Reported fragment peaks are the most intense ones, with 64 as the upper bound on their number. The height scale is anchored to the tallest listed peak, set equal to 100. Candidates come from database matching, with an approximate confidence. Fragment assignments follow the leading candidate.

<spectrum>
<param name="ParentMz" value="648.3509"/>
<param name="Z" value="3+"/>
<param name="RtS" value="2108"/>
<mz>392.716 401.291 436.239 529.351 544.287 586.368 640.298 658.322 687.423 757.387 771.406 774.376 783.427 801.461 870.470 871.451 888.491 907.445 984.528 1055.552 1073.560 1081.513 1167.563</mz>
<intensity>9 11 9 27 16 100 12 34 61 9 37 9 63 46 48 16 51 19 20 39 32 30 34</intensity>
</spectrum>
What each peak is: 392.716 [y8-NH3++] | 401.291 [y3] | 436.239 [y9-NH3++] | 529.351 [y5] | 586.368 [y6] | 640.298 [b5-H2O] | 658.322 [b5] | 687.423 [y7] | 771.406 [b6] | 801.461 [y8] | 870.470 [b7] | 871.451 [y9-NH3] | 888.491 [y9] | 984.528 [b9] | 1055.552 [b10] | 1073.560 [y12]
Likeliest peptide: LDDKWLVGGASNTGGAILR, near certain
Molecular formula: C85H139N25O27 | Theoretical neutral mass: 1942.0272 Da | Precursor mass error: +1.9 ppm | Explained intensity: 75% | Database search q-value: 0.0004 | Neutral mass: 1942.031 Da | Residues the ladder does not order: L1-W5, G15-A16, I17-R19

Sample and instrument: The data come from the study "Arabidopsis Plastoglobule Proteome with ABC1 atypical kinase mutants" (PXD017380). The material is from Arabidopsis thaliana. The sample: strain: Col-0; time: 2.5 weeks growth; medium: soil, 16 hour photoperiod. Digest: trypsin. Mass spectrometer: Q Exactive.